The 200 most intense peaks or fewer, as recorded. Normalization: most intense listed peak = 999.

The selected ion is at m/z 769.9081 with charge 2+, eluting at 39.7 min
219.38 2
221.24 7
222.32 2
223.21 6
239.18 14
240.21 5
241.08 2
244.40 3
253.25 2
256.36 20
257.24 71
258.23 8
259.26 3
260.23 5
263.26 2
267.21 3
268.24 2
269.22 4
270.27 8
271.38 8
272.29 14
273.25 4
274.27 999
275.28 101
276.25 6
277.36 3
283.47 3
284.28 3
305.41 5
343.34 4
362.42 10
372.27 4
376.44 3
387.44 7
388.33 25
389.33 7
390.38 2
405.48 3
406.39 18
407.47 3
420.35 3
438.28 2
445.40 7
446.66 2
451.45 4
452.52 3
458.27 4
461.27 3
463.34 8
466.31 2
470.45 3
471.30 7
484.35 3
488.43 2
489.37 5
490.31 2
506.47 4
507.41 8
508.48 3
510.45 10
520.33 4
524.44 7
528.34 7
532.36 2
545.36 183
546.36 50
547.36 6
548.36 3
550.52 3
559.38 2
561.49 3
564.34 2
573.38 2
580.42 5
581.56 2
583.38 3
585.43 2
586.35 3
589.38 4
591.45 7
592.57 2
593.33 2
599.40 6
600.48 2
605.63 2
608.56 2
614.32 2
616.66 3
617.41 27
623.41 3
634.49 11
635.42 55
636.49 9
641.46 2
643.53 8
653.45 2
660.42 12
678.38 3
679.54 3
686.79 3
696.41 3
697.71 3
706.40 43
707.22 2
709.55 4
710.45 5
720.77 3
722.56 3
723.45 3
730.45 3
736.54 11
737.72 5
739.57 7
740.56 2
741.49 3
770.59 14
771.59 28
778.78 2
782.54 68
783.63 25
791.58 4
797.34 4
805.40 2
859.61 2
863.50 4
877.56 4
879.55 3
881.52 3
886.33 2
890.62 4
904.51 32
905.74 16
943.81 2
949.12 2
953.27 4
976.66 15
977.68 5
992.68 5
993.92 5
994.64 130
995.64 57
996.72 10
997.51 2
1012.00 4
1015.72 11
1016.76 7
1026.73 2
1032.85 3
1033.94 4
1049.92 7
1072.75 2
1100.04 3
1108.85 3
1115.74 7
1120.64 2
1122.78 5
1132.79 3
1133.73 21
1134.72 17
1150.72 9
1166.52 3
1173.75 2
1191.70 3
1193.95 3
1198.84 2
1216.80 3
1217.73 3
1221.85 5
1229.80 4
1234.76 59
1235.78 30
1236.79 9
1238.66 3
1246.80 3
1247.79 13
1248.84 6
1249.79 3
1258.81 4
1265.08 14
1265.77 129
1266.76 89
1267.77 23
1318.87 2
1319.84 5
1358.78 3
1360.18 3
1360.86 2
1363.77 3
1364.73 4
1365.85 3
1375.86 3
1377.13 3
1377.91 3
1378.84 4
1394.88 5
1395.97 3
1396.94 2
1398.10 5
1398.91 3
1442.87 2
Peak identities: [(274.27, "y2 +VR"), (545.36, "y5 +GVD"), (904.51, "y8 +FPD"), (635.42, "b3 +[+304.2054]-TTQ"), (782.54, "b4 +F"), (994.64, "b6 +PD"), (1265.77, "b9 +GVD"), (257.24, "y2-NH3"), (617.41, "b3-H2O"), (546.36, "y5 isotope"), (636.49, "b3 isotope"), (783.63, "b4 isotope"), (995.64, "b6 isotope"), (1266.76, "b9 isotope")]
First choice: [+304.2054]-TTQFPDGVDVR
How sure: secure, 99%
Molecular formula: C60[13C]7H107N18[15N]O22; Calculated monoisotopic mass: 1537.8043 Da; Bonds covered: 4 of 10; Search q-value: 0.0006; Protein: Lysosomal phospholipase A and acyltransferase (Pla2g15, Q675A5); Location: 104-114; Neutral mass: 1537.802 Da

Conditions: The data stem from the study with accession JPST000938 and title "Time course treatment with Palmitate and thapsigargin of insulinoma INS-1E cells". The sample originates from Rattus rattus. Recorded for this sample: material: INS-1E insulinoma cells; strain: INS-1E. Protein cleavage by trypsin. How were the spectra acquired? On LTQ Orbitrap Velos, using CID. Fragment tolerance: 0.5 m/z.